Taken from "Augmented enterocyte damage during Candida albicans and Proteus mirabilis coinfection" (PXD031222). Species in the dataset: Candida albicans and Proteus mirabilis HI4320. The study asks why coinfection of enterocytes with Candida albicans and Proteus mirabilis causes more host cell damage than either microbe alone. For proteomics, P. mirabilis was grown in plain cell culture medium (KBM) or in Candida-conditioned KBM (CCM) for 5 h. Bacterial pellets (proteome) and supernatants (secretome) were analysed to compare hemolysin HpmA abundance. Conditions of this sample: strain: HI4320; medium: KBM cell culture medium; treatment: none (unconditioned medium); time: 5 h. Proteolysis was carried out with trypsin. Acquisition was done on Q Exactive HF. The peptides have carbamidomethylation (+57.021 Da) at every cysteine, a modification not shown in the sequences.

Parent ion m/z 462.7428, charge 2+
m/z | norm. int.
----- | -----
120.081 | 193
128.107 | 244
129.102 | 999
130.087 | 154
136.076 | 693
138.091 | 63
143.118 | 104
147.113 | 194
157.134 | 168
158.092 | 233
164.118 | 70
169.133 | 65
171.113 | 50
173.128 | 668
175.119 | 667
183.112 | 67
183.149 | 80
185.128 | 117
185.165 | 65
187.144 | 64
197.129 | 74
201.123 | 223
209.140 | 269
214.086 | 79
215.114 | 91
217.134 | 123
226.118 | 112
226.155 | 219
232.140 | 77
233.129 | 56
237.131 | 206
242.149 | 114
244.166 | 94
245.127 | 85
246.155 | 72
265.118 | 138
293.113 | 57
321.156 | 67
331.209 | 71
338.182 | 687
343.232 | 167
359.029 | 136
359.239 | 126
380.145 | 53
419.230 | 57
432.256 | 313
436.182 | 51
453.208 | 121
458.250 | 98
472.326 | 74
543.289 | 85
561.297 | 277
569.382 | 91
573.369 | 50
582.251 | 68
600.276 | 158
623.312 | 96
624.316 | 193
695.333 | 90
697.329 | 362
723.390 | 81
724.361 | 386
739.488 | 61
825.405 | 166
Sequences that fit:
  VTYESIGR (99%)
PTMs: none
Formula: C40H65N11O14
Calculated mass: 923.4712 Da
Precursor error: -0.2 ppm
Explained intensity: 36%
Protein: Dihydrofolate reductase (folA, B4F2I5)
Species: Proteus mirabilis
Measured neutral mass: 923.471 Da
Marked peaks:
y1: 175.119
y2: 232.140
y4: 432.256
y5: 561.297
y6: 724.361
y7: 825.405
b2: 201.123
y1-NH3: 158.092
y2-NH3: 215.114
y5-H2O: 543.289
b2-H2O: 183.112
a2: 173.128
int(YES): 380.145
imm(Y): 136.076